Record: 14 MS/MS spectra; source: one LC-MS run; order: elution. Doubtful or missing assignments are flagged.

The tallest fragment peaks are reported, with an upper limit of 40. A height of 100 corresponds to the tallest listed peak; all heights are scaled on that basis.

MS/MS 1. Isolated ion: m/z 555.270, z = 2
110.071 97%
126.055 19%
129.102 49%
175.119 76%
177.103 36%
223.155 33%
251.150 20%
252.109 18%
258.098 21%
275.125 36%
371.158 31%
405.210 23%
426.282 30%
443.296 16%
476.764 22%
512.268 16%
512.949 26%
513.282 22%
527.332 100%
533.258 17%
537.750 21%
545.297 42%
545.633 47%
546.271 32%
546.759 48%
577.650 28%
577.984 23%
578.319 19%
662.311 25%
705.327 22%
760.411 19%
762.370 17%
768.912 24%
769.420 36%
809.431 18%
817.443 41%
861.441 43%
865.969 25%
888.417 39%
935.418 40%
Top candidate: GFSRQETER
Confidence in the match: good
Calculated monoisotopic mass: 1108.5261 Da
Matched intensity: 26%
From protein: TatD-related deoxyribonuclease (Amuc_0988, B2UQT2)
Annotated peaks: 175.119 y1, 177.103 a2, 405.210 y3, 546.271 precursor-H2O²⁺, 546.759 precursor-NH3²⁺, 662.311 y5, 705.327 b6, 888.417 y7-NH3, 935.418 b8

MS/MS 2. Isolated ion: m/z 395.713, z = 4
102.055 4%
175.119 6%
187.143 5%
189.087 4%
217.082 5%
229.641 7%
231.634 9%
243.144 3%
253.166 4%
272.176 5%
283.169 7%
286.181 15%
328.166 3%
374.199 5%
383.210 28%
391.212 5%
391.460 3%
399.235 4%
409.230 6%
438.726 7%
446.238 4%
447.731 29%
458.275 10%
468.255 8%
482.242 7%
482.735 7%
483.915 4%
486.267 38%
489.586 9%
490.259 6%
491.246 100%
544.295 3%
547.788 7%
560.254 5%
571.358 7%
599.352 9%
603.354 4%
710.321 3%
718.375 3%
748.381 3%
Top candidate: IRESLSEAERHPR
Confidence in the match: firm
Calculated monoisotopic mass: 1578.8227 Da
Matched intensity: 79%
From protein: Uncharacterized protein (Amuc_1426, B2UKX5)
Annotated peaks: 102.055 imm(E), 175.119 y1, 189.087 internal ES-CO, 217.082 internal ES, 253.166 b2-NH3, 283.169 y4²⁺, 383.210 y6²⁺, 391.212 b10³⁺, 391.460 precursor-NH3⁴⁺, 399.235 b3, 409.230 y3, 438.726 y7-H2O²⁺, 447.731 y7²⁺, 458.275 a4, 468.255 b4-H2O, 482.242 y8-H2O²⁺, 482.735 y8-NH3²⁺, 486.267 b4, 489.586 y12³⁺, 491.246 y8²⁺, 547.788 y9²⁺, 571.358 a5, 599.352 b5, 748.381 y6-NH3

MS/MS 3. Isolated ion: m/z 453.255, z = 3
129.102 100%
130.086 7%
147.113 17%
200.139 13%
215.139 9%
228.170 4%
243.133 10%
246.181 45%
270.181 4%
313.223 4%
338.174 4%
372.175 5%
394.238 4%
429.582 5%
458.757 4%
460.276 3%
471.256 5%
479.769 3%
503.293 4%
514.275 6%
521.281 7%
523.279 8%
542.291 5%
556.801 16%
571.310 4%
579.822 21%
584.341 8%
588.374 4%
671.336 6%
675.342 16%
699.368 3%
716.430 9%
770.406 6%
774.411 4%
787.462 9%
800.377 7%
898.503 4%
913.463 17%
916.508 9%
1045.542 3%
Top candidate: GDKVLAVGDEAKR
Confidence in the match: good
Calculated monoisotopic mass: 1356.7361 Da
Matched intensity: 11%
From protein: Cell shape-determining protein MreB (mreB, B2UP08)
Annotated peaks: 338.174 y6²⁺, 471.256 y9-NH3²⁺, 479.769 y9²⁺, 503.293 y4, 584.341 b6, 675.342 y6, 774.411 y7
Probable second peptide in the scan: AKLEEAGAKVDVK [z=3] - 147.113 y1, 200.139 b2, 246.181 y2, 313.223 b3, 460.276 y4, 571.310 b5, 588.374 y5, 699.368 b7, 716.430 y7, 770.406 b8, 787.462 y8, 898.503 b9, 916.508 y9

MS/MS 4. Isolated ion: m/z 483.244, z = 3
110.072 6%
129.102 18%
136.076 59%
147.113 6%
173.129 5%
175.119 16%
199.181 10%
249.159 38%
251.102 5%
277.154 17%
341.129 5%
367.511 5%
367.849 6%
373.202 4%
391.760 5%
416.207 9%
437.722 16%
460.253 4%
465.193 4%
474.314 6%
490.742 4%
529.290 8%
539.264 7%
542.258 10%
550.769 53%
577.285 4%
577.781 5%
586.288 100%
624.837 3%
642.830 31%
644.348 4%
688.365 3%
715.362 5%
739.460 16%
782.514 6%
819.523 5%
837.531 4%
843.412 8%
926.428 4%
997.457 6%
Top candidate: YLAPEEREAVDR
Confidence in the match: firm
Calculated monoisotopic mass: 1446.7103 Da
Matched intensity: 67%
From protein: Uncharacterized protein (Amuc_1272, B2URL2)
Annotated peaks: 136.076 imm(Y), 175.119 y1, 249.159 a2, 277.154 b2, 373.202 y6²⁺, 437.722 y7²⁺, 460.253 y4, 542.258 y9-NH3²⁺, 550.769 y9²⁺, 577.285 y10-H2O²⁺, 577.781 y10-H2O²⁺ M+1, 586.288 y10²⁺, 642.830 y11²⁺

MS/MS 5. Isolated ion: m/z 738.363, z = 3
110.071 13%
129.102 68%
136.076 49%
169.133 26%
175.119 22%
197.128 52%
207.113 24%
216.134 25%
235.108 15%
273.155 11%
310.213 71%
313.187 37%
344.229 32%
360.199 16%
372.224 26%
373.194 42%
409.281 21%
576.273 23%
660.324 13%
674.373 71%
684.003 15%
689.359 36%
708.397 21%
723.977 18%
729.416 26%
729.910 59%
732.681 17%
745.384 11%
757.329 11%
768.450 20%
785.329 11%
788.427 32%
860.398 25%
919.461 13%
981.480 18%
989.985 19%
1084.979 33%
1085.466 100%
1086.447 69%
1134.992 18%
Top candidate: YAGYDNFVGRPLDGYHGRR
Confidence in the match: tentative
Annotated peaks: 110.071 imm(H), 136.076 imm(Y), 175.119 y1, 207.113 a2, 235.108 b2, 373.194 y6²⁺, 660.324 y17³⁺, 684.003 y18³⁺, 732.681 precursor-NH3³⁺, 745.384 y6, 860.398 y7, 981.480 y17-NH3²⁺, 989.985 y17²⁺

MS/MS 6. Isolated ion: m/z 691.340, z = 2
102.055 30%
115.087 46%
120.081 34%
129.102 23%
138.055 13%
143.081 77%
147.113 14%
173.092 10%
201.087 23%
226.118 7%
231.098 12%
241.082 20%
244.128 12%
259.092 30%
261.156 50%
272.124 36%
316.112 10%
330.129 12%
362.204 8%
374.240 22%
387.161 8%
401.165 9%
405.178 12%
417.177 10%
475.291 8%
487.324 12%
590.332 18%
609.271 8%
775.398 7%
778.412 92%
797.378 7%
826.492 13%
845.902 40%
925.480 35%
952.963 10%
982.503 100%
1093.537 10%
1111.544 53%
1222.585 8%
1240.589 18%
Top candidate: AM[Oxidation]M[Oxidation]EDIAILTGGK
Confidence in the match: good
Calculated monoisotopic mass: 1380.6629 Da
Matched intensity: 15%
From protein: Chaperonin GroEL (groEL, B2UKV8)
Annotated peaks: 102.055 imm(E), 129.102 y1-H2O, 147.113 y1, 244.128 y3-NH3, 261.156 y3, 362.204 y4, 475.291 y5

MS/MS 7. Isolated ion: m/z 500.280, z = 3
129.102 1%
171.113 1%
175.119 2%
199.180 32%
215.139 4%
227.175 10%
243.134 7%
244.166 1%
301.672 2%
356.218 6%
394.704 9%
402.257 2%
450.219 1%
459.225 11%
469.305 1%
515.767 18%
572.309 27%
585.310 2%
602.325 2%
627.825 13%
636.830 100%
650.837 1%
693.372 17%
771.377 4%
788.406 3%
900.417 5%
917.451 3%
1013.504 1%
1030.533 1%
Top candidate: LIELIEGEAERAR
Confidence in the match: firm
Calculated monoisotopic mass: 1497.8151 Da
Matched intensity: 97%
From protein: Polyphosphate kinase (ppk, B2UQN5)
Annotated peaks: 175.119 y1, 199.180 a2, 215.139 internal IE-CO, 227.175 b2, 243.134 internal IE, 301.672 y5²⁺, 356.218 b3, 394.704 y7²⁺, 402.257 y3, 450.219 y8-H2O²⁺, 459.225 y8²⁺, 469.305 b4, 515.767 y9²⁺, 572.309 y10²⁺, 585.310 y5-NH3, 627.825 y11-H2O²⁺, 636.830 y11²⁺, 693.372 y12²⁺, 771.377 y7-NH3, 788.406 y7, 900.417 y8-NH3, 917.451 y8, 1013.504 y9-NH3, 1030.533 y9

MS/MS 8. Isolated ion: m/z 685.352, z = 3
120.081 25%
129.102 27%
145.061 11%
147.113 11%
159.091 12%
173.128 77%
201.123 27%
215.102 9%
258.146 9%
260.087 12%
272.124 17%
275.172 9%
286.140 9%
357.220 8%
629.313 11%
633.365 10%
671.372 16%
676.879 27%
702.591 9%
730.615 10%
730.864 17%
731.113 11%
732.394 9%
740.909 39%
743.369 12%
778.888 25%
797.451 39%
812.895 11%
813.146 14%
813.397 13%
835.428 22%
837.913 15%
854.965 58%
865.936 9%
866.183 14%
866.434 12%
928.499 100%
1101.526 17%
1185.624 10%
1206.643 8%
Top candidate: VDGLLADLGVSSHQLDTASR
Confidence in the match: good
Calculated monoisotopic mass: 2053.0440 Da
Matched intensity: 14%
From protein: Ribosomal RNA small subunit methyltransferase H (rsmH, B2UPL0)
Annotated peaks: 215.102 b2, 272.124 b3, 629.313 y12²⁺, 743.369 y14²⁺, 778.888 y15²⁺, 835.428 y16²⁺, 1101.526 y10

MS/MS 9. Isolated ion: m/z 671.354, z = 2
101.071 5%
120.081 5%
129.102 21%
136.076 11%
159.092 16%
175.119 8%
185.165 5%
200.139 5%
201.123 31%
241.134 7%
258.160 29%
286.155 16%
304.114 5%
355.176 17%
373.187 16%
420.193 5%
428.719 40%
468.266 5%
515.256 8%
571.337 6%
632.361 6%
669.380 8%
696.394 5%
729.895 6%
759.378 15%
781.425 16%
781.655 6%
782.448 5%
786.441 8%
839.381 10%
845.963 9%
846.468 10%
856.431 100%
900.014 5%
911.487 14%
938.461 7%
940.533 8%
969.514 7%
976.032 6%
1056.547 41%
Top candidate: WVSLPPFPGEGR
Confidence in the match: firm
Calculated monoisotopic mass: 1340.6877 Da
Matched intensity: 63%
From protein: Major facilitator superfamily MFS_1 (Amuc_1424, B2UKX3)
Annotated peaks: 120.081 imm(F), 159.092 imm(W), 175.119 y1, 201.123 internal SL, 258.160 a2, 286.155 b2, 355.176 b3-H2O, 373.187 b3, 428.719 y8²⁺, 515.256 y5, 759.378 y7, 856.431 y8, 969.514 y9, 1056.547 y10

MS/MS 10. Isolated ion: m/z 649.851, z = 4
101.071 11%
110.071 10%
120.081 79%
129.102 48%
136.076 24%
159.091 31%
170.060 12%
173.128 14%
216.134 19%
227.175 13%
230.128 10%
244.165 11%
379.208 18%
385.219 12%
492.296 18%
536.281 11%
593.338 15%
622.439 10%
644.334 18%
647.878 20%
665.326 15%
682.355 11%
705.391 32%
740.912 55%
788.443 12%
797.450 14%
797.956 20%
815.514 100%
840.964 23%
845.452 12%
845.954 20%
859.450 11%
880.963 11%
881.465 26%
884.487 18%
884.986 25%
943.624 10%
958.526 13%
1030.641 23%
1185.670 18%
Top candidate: QKQPAEFSSLADTYSKPLLIFGR
Confidence in the match: firm
Calculated monoisotopic mass: 2595.3697 Da
Matched intensity: 67%
From protein: Serine/threonine protein kinase (Amuc_0589, B2UPE9)
Annotated peaks: 101.071 a1, 120.081 b2-H2O²⁺, 136.076 imm(Y), 216.134 internal SK, 227.175 internal LL, 379.208 y3, 385.219 b3, 492.296 y4, 536.281 b5-NH3, 647.878 y11²⁺, 665.326 b6-NH3, 682.355 b6, 705.391 y12²⁺, 740.912 y13²⁺, 788.443 y14-H2O²⁺, 797.450 y14²⁺, 797.956 y14²⁺ M+1, 815.514 y7, 840.964 y15²⁺, 884.487 y16²⁺, 884.986 y16²⁺ M+1, 943.624 y8, 1030.641 y9

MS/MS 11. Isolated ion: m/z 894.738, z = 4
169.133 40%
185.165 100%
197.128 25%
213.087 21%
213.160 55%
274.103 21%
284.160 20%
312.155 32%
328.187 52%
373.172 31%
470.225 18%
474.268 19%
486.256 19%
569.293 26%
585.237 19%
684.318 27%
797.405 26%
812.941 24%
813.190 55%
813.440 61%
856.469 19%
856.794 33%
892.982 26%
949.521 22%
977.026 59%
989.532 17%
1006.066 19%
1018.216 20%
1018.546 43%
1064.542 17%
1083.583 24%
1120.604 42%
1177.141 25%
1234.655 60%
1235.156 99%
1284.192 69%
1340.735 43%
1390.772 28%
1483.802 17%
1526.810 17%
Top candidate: IVDPVSGEVIVDINDLINEKQAEQLEKIGIER
Confidence in the match: good
Calculated monoisotopic mass: 3574.9094 Da
Matched intensity: 83%
From protein: DNA-directed RNA polymerase subunit beta' (rpoC, B2UQY1)
Annotated peaks: 169.133 internal PV-CO, 185.165 a2, 197.128 internal PV, 213.087 internal DP, 213.160 b2, 274.103 internal SGE, 284.160 internal PVS, 312.155 internal VDP, 328.187 b3, 373.172 internal VSGE, 470.225 internal PVSGE, 474.268 y4, 569.293 internal PVSGEV, 797.405 b8, 812.941 y29⁴⁺, 813.190 y29⁴⁺ M+1, 813.440 y29⁴⁺ M+2, 856.469 y22³⁺, 892.982 y15²⁺, 949.521 y16²⁺, 1006.066 y17²⁺, 1018.216 y27³⁺, 1018.546 y27³⁺ M+1, 1083.583 y29³⁺, 1120.604 y19²⁺, 1177.141 y20²⁺, 1234.655 y21²⁺, 1235.156 y21²⁺ M+1, 1284.192 y22²⁺, 1340.735 y23²⁺, 1526.810 y27²⁺

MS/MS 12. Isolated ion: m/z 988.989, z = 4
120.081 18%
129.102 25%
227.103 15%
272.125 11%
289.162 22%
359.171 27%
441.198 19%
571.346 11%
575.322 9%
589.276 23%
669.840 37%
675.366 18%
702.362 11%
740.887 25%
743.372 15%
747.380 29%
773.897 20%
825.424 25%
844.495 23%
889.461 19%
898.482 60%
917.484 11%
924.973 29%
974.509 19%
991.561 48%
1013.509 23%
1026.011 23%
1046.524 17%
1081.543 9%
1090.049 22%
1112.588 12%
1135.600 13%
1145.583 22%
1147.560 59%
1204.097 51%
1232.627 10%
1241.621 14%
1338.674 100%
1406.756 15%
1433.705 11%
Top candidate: EANVYRLAEVSSNIIDQCVAQGVPFGREYGGLLDNR
Confidence in the match: good
Calculated monoisotopic mass: 3951.9537 Da
Matched intensity: 40%
From protein: succinate dehydrogenase (Amuc_0985, B2UQS9)
Annotated peaks: 120.081 imm(F), 289.162 y2, 747.380 y13²⁺, 773.897 b14²⁺, 825.424 y15²⁺, 889.461 y16²⁺, 917.484 b8, 924.973 y17²⁺, 974.509 y18²⁺, 1026.011 y19²⁺, 1046.524 b9, 1090.049 y20²⁺, 1147.560 y21²⁺, 1204.097 y22²⁺, 1232.627 b11, 1433.705 b13
Probable second peptide in the scan: FIGVKEAVFPFNMFPEVDPVLGPEMR [z=3] - 589.276 y5, 702.362 y6, 844.495 b8, 898.482 y8, 991.561 b9, 1013.509 y9, 1241.621 y11, 1338.674 y12

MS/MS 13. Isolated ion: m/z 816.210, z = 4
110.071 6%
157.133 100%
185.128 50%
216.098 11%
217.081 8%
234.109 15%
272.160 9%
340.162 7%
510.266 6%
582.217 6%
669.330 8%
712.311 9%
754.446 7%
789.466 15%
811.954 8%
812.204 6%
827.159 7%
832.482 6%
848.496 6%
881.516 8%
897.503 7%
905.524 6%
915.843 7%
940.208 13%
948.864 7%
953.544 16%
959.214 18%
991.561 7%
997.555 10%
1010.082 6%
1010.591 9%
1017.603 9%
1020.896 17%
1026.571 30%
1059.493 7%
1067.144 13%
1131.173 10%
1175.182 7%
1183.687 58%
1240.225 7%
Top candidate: ALSDGPNQIPLHLLEGVLKRLQSIHQAVQS
Confidence in the match: good
Calculated monoisotopic mass: 3260.7993 Da
Matched intensity: 78%
From protein: 3-deoxy-8-phosphooctulonate synthase (Amuc_0676, B2UPX8)
Annotated peaks: 110.071 imm(H), 157.133 a2, 185.128 b2, 216.098 y2-H2O, 217.081 y2-NH3, 234.109 y2, 272.160 b3, 340.162 internal PNQ, 669.330 y6, 754.446 y13²⁺, 789.466 y21³⁺, 811.954 precursor-NH3⁴⁺, 812.204 precursor-NH3⁴⁺ M+1, 827.159 y22³⁺, 832.482 y15²⁺, 940.208 y25³⁺, 953.544 y17²⁺, 959.214 y26³⁺, 997.555 y27³⁺, 1010.082 y18²⁺, 1010.591 y18²⁺ M+1, 1026.571 y28³⁺, 1175.182 y21-NH3²⁺, 1183.687 y21²⁺, 1240.225 y22²⁺

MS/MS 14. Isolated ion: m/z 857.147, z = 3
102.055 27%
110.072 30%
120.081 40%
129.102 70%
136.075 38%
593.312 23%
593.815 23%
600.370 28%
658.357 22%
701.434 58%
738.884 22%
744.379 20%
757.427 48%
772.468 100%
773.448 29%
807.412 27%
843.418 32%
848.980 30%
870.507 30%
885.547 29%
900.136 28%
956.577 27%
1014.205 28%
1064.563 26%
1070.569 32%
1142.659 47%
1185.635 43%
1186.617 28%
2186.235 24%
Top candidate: SGRPFLVIAEDIEGEALATLVVNR
Confidence in the match: good
Calculated monoisotopic mass: 2568.3912 Da
Matched intensity: 57%
From protein: Chaperonin GroEL (groEL, B2UKV8)
Annotated peaks: 102.055 imm(E), 120.081 imm(F), 593.312 b11²⁺, 593.815 b11²⁺ M+1, 600.370 y5, 658.357 b6, 701.434 y6, 757.427 b7, 772.468 y7, 807.412 b15²⁺, 870.507 b8, 885.547 y8, 956.577 y9, 1142.659 y11, 1185.635 b11

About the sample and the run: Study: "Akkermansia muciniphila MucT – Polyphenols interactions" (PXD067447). Sample organism: Akkermansia muciniphila ATCC BAA-835. Experimental condition: strain: MucT (ATCC BAA-835); material: cells; medium: basal medium; treatment: vehicle control; time: 21 h. The digest was prepared with trypsin. Acquisition details: instrument Orbitrap Exploris 480, fragmentation HCD.